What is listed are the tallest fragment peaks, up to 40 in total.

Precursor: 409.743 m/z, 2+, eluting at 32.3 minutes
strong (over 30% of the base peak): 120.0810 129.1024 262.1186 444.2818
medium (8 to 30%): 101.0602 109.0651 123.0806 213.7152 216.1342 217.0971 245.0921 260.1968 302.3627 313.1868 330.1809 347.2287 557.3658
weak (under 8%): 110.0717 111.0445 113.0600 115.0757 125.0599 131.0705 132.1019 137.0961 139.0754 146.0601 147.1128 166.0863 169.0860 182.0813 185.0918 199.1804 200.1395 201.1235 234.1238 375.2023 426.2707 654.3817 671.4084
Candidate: FNIPSKL
Estimated probability: 99%
Calculated monoisotopic mass: 817.4698 Da; Intensity explained: 67%; Backbone bonds with an ion: 6 of 6; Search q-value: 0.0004; Order taken from the database: none
Peak identities: 120.0810: imm(F) | 132.1019: y1 | 185.0918: internal PS | 216.1342: internal SK | 234.1238: a2 | 245.0921: b2-17 | 260.1968: y2 | 262.1186: b2 | 313.1868: internal PSK | 347.2287: y3 | 375.2023: b3 | 426.2707: y4-18 | 444.2818: y4 | 557.3658: y5 | 654.3817: y6-17 | 671.4084: y6

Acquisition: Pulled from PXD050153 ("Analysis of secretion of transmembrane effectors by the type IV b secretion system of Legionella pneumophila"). The sample was taken from Legionella pneumophila. Digestion was done with trypsin. Measured on Q Exactive (HCD).